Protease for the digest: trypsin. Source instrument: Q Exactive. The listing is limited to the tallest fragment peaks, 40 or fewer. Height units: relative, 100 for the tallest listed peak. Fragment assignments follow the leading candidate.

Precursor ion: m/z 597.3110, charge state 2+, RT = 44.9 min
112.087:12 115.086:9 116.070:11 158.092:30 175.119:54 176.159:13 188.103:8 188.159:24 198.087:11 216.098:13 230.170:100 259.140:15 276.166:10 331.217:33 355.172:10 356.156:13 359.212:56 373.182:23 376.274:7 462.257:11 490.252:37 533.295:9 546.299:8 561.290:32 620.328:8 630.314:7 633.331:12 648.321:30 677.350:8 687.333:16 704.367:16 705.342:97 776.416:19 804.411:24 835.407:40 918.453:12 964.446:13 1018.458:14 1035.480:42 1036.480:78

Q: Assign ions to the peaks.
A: 175.119 (y1 +R); 276.166 (y2 +T); 546.299 (y5 +GVN); 633.331 (y6 +S); 704.367 (y7 +A); 835.407 (y8 +M); 359.212 (b1 +(tmt)-E); 490.252 (b2 +M); 561.290 (b3 +A); 648.321 (b4 +S); 705.342 (b5 +G); 804.411 (b6 +V); 918.453 (b7 +N); 158.092 (y1-NH3); 259.140 (y2-NH3); 373.182 (y3-NH3); 630.314 (b4-H2O); 687.333 (b5-H2O); 331.217 (a1); 462.257 (a2); 533.295 (a3); 620.328 (a4); 677.350 (a5); 776.416 (a6); 188.103 (int. NT-CO); 198.087 (int. NT-H2O); 216.098 (int. NT); 112.087 (immonium R-NH3); 230.170 (intact tag)

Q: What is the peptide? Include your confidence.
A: (tmt)-EMASGVNTR
How sure: 99%
Also possible: n/a

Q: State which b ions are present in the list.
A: b1, b2, b3, b4, b5, b6 and b7.

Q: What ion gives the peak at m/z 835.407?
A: m/z 835.407, ion y8, the last 8 residues (MASGVNTR), charge 1+.

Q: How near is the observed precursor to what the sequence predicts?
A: Error in ppm: +0.1 (calculated m/z 597.3109).